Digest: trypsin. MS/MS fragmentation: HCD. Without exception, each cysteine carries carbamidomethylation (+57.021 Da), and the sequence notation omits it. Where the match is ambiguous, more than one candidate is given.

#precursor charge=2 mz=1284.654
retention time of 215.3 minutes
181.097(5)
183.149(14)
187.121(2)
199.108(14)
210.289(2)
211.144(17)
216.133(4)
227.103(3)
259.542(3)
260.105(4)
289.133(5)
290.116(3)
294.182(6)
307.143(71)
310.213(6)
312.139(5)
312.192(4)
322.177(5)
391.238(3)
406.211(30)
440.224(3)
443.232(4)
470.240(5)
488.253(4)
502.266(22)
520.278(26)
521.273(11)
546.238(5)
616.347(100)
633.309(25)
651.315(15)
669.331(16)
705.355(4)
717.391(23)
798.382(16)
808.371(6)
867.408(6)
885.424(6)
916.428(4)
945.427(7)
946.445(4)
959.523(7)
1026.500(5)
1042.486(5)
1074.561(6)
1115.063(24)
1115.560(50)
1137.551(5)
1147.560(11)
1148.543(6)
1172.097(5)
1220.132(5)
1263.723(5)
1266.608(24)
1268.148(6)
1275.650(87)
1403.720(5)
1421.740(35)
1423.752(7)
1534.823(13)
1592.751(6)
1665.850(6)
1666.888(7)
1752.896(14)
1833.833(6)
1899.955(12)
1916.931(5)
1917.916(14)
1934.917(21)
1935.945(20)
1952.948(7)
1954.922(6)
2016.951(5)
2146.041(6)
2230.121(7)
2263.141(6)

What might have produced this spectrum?
EPLPTMFSMLHPLDEITPLVCK, 99%

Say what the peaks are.
y2	307.14
y3	406.21
y5	616.35
y6	717.39
y8	959.52
y9	1074.56
y12	1421.74
y13	1534.82
y14	1665.85
y15	1752.90
y16	1899.96
y19²⁺	1115.06
y21²⁺	1220.13
b2	227.10
b6	669.33
b10	1147.56
b17	1952.95
y2-H2O	289.13
y2-NH3	290.12
y4-NH3	502.27
y12-H2O	1403.72
b3-H2O	322.18
b5-H2O	520.28
b6-H2O	651.32
b7-H2O	798.38
b8-H2O	885.42
b11-H2O	1266.61
b17-H2O	1934.92
a2	199.11
a3	312.19
precursor-H2O²⁺	1275.65
int. PL-CO	183.15
int. PL	211.14
int. VC	260.11
int. PLV	310.21
int. LPTM	443.23
int. PLVC	470.24
y19²⁺ M+1	1115.56

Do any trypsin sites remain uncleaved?
None present.

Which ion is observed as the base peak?
At m/z 616.347 the ion is y5, which denotes the last 5 residues (PLVCK), charge 1+.

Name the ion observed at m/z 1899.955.
mz=1899.955; ion=y16; description=the last 16 residues (FSMLHPLDEITPLVCK), charge 1+